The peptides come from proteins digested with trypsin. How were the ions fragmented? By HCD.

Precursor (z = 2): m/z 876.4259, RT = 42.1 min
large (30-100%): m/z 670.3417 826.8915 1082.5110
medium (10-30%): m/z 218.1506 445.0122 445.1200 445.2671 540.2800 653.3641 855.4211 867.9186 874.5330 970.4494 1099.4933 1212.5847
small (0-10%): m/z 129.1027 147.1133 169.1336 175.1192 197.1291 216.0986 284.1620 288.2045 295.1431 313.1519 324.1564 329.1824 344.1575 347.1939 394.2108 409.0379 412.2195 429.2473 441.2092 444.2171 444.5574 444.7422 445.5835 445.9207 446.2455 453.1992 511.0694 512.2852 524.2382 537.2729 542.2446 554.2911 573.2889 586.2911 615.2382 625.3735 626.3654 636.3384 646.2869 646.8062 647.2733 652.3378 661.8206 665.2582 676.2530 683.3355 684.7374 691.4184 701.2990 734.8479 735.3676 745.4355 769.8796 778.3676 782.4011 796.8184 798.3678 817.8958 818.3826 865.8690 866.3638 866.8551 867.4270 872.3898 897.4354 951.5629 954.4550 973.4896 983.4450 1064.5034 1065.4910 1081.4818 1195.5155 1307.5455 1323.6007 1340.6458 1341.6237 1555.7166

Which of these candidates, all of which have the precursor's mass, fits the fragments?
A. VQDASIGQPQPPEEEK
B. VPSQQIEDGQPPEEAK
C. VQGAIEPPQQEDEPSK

Which one? B, VPSQQIEDGQPPEEAK. Count the b and y ions that match: 2 for A, 23 for B and 2 for C.

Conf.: very strong, 99%
Fragment annotation: y(6) = 670.3417 | y(15)++ = 826.8915 | b(10) = 1082.5110 | y(10) = 1099.4933 | prec-NH3++ = 867.9186 | y(8) = 855.4211 | y(11) = 1212.5847 | b(6) = 653.3641 | b(5) = 540.2800 | y(2) = 218.1506 | y(9) = 970.4494 | b(8) = 897.4354 | a(2) = 169.1336 | prec-H2O++ = 867.4270 | y(12) = 1340.6458 | y(5) = 573.2889 | b(4) = 412.2195 | b(2) = 197.1291 | y(15)-NH3++ = 818.3826 | y(3) = 347.1939 | internal PSQQ = 441.2092 | internal PPEE = 453.1992 | internal PSQQI = 554.2911 | y(14) = 1555.7166 | y(1) = 147.1133 | internal PPEEA = 524.2382 | b(7) = 782.4011 | b(10)-H2O = 1064.5034 | b(10)-NH3 = 1065.4910 | y(6)-H2O = 652.3378 | internal PSQ = 313.1519 | y(1)-H2O = 129.1027 | b(3) = 284.1620 | b(4)-H2O = 394.2108 | y(14)++ = 778.3676 | y(3)-H2O = 329.1824 | internal PPE = 324.1564 | y(15)-H2O++ = 817.8958 | y(13)++ = 734.8479 | a(5) = 512.2852 | internal PSQQIE = 683.3355 | internal SQ = 216.0986 | y(12)-NH3 = 1323.6007 | y(10)-H2O = 1081.4818 | internal PSQ-H2O = 295.1431 | b(9) = 954.4550 | internal SQQ = 344.1575 | b(6)-NH3 = 636.3384 | y(12)-H2O++ = 661.8206